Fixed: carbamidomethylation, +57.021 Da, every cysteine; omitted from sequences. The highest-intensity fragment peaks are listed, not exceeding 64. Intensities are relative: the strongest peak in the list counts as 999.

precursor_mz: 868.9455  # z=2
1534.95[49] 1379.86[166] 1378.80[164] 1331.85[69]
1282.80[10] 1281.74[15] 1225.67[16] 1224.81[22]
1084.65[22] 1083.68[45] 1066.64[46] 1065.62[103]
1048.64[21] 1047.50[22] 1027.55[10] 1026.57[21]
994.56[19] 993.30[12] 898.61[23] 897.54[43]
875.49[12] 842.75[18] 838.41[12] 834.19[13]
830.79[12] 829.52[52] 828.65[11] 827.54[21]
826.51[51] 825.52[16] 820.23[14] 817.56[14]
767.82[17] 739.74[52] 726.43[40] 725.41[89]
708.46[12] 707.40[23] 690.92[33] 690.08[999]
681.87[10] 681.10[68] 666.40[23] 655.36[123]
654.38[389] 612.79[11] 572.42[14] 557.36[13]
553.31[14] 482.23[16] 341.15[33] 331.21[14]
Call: ATSVPGPTQ(+0.98)ATAPPEVGR (very strong, 98%)
PTMs: deamidation on Q9
Molecular formula: C74H121N21O27
Precursor error: +1.4 ppm
Bond coverage: 8 of 17
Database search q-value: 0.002
Neutral mass: 1735.876 Da
Order not shown by the fragments: A1-V4, P5-G6, P7-T8, P14-R18
Interpreted peaks: b4-H2O at 341.15, y5 at 557.36, y6 at 654.38, y6 isotope at 655.36, y14-H2O++ at 681.10, y14++ at 690.08, y7-H2O at 707.40, y7 at 725.41, y7 isotope at 726.43, y8 at 826.51, y8 isotope at 827.54, y9 at 897.54, y9 isotope at 898.61, b11-H2O at 994.56, y10 at 1026.57, y10 isotope at 1027.55, b12-H2O at 1065.62, b12 at 1083.68, b12 isotope at 1084.65, y12 at 1224.81, y12 isotope at 1225.67, y14 at 1378.80, y14 isotope at 1379.86

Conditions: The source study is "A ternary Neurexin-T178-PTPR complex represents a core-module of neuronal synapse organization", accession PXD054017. The study covers Mus musculus and Rattus norvegicus. The sample: material: brain membrane fraction; treatment: affinity purification with anti-RTN4R; method: Orbitrap Elite, CID top10. The protease here was trypsin. Fragment masses are of low resolution, good to about 0.5 m/z.